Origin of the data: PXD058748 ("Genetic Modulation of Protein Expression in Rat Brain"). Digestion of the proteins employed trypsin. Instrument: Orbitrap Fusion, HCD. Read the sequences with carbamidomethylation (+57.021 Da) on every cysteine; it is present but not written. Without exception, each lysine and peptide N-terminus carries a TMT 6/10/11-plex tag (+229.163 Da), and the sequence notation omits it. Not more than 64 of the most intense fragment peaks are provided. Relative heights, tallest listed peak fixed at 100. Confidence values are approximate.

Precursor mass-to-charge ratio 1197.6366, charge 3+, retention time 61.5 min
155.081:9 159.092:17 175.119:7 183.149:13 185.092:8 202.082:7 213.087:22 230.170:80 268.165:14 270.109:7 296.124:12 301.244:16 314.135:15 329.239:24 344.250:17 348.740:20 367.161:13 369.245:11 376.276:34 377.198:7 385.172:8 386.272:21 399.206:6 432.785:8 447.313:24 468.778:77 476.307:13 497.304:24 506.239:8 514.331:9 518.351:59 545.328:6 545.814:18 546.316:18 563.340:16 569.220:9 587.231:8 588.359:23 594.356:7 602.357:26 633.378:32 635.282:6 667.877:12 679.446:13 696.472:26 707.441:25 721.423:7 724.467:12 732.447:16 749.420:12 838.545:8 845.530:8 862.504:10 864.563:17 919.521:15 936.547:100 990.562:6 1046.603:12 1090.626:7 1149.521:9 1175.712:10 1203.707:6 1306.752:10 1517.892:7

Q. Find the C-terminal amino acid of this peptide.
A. The residue is lysine (K).

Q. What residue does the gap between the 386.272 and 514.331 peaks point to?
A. The peaks are 128.059 apart, matching glutamine (Q) with residue mass 128.059.

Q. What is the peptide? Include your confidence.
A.
1. RQPIPDPGLMPLPDTASDLDWSNLVDAAK, 0.99

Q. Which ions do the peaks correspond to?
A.
ion	m/z
b6	936.547
intact tag	230.170
b6^2	468.778
y3	518.351
y1	376.276
y4	633.378
a4	696.472
b9^2	602.357
b4-NH3	707.441
y2	447.313
b2-NH3	497.304
internal-PD	213.087
b1	386.272
b8^2 isotope	546.316
b8^2	545.814
immonium W	159.092
y5	732.447
b6-NH3	919.521
internal-PDT	314.135
internal-PGL	268.165
internal-PDPG	367.161
internal-PDT-H2O	296.124
y8	1046.603
b10^2	667.877
b4	724.467
a9	1175.712
b2	514.331
internal-PG	155.081
internal-PDTASD	587.231
internal-PD-CO	185.092
internal-PDTA	385.172
y6	845.530
b8	1090.626
b3-NH3	594.356
internal-DPG	270.109
internal-SN	202.082
internal-PGLM	399.206
b9	1203.707

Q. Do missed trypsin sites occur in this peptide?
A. Missed cleavage count: 1; located after R1.